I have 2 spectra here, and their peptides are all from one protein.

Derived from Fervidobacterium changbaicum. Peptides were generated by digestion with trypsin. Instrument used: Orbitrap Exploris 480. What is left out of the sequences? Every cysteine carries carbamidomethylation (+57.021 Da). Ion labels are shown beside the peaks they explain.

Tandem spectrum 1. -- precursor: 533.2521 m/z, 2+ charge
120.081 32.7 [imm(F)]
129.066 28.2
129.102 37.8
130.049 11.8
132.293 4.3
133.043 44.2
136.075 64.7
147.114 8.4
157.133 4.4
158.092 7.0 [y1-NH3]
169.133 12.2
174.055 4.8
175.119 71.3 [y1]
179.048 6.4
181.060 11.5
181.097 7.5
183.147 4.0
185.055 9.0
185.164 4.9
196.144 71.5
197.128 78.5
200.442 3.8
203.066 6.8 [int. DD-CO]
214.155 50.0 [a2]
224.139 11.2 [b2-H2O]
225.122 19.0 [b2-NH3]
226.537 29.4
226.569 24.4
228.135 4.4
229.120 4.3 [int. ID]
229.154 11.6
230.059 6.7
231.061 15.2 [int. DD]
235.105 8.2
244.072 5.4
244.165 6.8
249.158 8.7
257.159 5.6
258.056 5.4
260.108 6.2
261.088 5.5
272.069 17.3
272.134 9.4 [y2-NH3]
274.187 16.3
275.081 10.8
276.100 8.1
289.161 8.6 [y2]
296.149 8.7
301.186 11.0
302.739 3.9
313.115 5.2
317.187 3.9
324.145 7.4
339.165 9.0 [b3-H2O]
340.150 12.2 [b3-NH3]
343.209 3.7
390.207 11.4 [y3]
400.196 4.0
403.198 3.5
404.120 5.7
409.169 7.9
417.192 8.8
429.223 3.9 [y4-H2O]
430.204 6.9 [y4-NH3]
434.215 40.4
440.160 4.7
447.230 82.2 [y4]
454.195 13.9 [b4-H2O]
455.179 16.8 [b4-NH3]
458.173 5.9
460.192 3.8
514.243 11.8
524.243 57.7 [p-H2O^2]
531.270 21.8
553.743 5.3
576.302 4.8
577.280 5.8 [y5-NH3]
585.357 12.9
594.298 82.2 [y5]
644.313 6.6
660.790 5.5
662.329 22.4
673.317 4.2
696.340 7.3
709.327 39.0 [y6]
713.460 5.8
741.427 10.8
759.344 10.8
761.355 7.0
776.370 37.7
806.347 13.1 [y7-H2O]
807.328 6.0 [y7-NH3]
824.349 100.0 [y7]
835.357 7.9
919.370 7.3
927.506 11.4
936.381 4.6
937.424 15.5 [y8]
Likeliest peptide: QIDDFGTNR [0.99]

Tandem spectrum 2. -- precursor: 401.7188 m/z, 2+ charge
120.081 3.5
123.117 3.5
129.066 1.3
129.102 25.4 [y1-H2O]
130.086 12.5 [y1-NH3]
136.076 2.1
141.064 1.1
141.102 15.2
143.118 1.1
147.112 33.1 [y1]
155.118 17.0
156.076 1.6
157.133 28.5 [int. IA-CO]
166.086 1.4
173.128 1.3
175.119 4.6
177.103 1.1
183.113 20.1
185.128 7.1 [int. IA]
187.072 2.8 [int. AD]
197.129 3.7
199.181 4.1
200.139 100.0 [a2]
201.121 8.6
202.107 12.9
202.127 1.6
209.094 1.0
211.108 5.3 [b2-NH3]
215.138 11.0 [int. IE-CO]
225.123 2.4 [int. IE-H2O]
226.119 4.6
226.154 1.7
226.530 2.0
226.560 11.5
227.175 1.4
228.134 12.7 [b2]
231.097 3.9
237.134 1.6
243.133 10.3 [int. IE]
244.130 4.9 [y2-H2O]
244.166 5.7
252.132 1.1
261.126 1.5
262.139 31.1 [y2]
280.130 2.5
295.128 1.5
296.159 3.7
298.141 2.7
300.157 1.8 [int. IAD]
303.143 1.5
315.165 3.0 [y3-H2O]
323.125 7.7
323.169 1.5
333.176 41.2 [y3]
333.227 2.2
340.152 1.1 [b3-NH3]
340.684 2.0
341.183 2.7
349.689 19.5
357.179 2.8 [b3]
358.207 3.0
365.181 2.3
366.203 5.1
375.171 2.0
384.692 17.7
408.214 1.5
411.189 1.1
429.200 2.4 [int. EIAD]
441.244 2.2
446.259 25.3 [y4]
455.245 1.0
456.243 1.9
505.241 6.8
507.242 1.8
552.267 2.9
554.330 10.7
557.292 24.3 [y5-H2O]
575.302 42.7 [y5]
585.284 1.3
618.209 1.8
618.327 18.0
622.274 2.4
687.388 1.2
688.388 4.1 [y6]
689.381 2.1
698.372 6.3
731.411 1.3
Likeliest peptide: NIEIADK [0.99]

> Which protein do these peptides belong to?
glutamate formimidoyltransferase (ftcD, A0ABX5QQN5).

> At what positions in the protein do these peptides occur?
NIEIADK (192-198), QIDDFGTNR (281-289).

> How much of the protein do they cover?
covered=16; length=303 residues; coverage=5%